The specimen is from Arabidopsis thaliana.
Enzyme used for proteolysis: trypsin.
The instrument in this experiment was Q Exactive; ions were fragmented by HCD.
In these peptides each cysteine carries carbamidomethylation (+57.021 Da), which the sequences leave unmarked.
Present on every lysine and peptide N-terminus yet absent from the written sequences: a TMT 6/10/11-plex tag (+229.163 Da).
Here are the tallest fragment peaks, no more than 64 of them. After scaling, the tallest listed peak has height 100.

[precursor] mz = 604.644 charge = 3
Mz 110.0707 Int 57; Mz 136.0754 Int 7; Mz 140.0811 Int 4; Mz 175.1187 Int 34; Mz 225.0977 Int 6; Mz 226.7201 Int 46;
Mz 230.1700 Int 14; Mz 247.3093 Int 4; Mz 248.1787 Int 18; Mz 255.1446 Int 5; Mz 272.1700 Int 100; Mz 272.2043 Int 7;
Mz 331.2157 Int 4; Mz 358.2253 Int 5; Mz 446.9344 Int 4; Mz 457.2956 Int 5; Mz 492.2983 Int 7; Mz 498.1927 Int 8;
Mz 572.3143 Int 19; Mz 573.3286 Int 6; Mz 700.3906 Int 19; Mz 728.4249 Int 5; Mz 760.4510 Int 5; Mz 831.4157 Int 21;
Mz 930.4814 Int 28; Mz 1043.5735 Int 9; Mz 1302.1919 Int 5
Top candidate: QVDQMVIHSASDPR - confident
Modified residues: only the fixed ones | Share of listed intensity explained: 72% | Backbone bonds with an ion: 9 of 13 | Observed mass: 1810.910 Da | Order not fixed by the main ion series: H8-D12
Fragment matches: {"110.0707": "imm. H", "175.1187": "y1", "225.0977": "internal-HS", "230.1700": "cleaved tag", "255.1446": "y2-NH3", "272.1700": "y2", "358.2253": "b1", "457.2956": "b2", "572.3143": "b3", "700.3906": "b4", "831.4157": "b5", "930.4814": "b6", "1043.5735": "b7"}